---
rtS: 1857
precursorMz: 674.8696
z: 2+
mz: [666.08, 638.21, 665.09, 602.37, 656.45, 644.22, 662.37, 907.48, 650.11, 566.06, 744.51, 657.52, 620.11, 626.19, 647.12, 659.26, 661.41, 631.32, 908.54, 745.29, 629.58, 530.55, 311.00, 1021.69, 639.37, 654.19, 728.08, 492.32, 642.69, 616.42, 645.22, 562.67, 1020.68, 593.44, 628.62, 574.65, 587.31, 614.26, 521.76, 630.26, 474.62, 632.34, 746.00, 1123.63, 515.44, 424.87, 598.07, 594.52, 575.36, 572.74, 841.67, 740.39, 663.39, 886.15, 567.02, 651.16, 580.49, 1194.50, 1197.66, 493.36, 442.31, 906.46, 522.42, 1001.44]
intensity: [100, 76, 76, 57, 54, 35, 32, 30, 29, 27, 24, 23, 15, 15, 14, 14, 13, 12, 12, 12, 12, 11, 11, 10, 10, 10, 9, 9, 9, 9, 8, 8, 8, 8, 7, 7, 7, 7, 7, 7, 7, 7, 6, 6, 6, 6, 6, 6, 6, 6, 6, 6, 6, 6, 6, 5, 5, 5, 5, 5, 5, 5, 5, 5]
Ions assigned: 602.37 -> y5, 744.51 -> y7 +AA, 907.48 -> y8 +Y, 1020.68 -> y9 +L, 442.31 -> b4, 311.00 -> b3-H2O, 587.31 -> b5-H2O, 659.26 -> b6-NH3, 666.08 -> precursor-H2O++, 908.54 -> y8 iso1
Sequence: EAQLYAAQAHLK[Label:13C(6)]
Conf.: fairly confident
Modifications: a heavy SILAC label on K12
Theoretical neutral mass: 1347.7242 Da
Error: +0.3 ppm
Matched intensity: 27%
Bond coverage: 4 of 11
Protein: Nuclear autoantigenic sperm protein (Nasp, Q99MD9)
Protein positions: 522-533
Measured neutral mass: 1347.725 Da

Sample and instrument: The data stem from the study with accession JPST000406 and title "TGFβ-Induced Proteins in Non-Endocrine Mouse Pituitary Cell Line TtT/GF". Organism of origin: Mus musculus. Experimental condition: strain: TtT/GF; material: cultured cells; silac mix: vehicle (light) and SB431542 TGFβ receptor I inhibitor (heavy); fraction: fraction 15. The digestion used trypsin. Instrument = LTQ Orbitrap. Fragments were measured at unit resolution, so match them within 0.5 m/z.